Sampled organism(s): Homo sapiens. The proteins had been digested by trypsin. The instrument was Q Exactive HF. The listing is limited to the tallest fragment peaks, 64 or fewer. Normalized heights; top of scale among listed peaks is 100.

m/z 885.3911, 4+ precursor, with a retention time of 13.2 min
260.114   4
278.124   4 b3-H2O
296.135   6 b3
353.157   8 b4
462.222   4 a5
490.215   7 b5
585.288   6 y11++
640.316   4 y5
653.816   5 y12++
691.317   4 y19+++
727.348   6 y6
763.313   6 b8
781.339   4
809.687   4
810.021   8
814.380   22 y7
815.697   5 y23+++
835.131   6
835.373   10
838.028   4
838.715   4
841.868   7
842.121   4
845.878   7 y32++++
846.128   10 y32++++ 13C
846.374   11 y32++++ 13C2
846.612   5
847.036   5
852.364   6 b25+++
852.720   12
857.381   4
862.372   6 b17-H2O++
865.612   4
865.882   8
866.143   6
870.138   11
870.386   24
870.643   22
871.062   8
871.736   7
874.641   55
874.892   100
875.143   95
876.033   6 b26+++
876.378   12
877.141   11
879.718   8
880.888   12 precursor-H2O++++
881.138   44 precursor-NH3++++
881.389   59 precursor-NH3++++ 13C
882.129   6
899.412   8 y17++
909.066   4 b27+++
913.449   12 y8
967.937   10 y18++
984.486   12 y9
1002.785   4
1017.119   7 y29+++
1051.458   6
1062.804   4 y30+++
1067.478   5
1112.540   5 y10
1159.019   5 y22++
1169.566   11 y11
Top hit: ASHGHSADSSR[Deamidated]QSGTHHTESSSHGQAVSSHEQAR, more likely than not; ASHGHSADSSRQSGTHHTESSSHGQAVSSHEQAR via the M+1 peak, less likely; ASHGHSADSSRQ[Deamidated]SGTHHTESSSHGQAVSSHEQAR, less likely
Organism: Homo sapiens